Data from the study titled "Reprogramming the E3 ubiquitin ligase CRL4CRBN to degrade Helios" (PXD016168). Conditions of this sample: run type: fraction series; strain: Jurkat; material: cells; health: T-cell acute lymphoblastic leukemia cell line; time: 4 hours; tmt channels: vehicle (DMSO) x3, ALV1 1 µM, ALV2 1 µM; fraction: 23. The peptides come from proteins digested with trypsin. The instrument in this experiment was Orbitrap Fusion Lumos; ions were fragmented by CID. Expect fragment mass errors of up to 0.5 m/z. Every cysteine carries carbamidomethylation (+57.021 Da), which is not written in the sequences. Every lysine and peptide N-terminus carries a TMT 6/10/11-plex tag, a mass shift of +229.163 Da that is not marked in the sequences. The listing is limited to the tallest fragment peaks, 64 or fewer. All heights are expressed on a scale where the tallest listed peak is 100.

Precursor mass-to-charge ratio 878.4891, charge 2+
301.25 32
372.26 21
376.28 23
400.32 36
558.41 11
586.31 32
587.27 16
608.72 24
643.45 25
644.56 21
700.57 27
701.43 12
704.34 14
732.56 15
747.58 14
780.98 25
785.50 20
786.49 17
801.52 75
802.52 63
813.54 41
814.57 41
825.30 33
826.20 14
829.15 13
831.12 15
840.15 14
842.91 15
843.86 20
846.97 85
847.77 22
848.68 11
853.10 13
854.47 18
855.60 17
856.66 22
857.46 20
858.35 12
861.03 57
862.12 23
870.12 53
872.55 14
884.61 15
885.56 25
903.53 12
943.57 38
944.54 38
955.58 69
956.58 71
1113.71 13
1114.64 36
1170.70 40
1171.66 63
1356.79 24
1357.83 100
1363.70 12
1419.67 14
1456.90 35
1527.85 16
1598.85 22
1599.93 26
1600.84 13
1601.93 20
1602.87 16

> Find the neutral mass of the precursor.
Mass (neutral) 1754.964 Da, computed as (m/z − 1.00728) × 2.

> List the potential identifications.
AVWGGLAAPGASLGSGR
Probability: 99%

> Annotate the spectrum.
376.28 (y4), 704.34 (y8), 801.52 (y9), 872.55 (y10), 943.57 (y11), 1113.71 (y13), 1170.70 (y14), 1356.79 (y15), 301.25 (b1), 400.32 (b2), 643.45 (b4), 700.57 (b5), 813.54 (b6), 884.61 (b7), 955.58 (b8), 854.47 (y10-H2O), 372.26 (a2), 785.50 (a6), 856.66 (a7), 558.41 (a3 or y6-H2O), 586.31 (b3 or y14++), 701.43 (b5 M+1)

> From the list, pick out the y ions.
y4, y8, y9, y10, y11, y13, y14 and y15.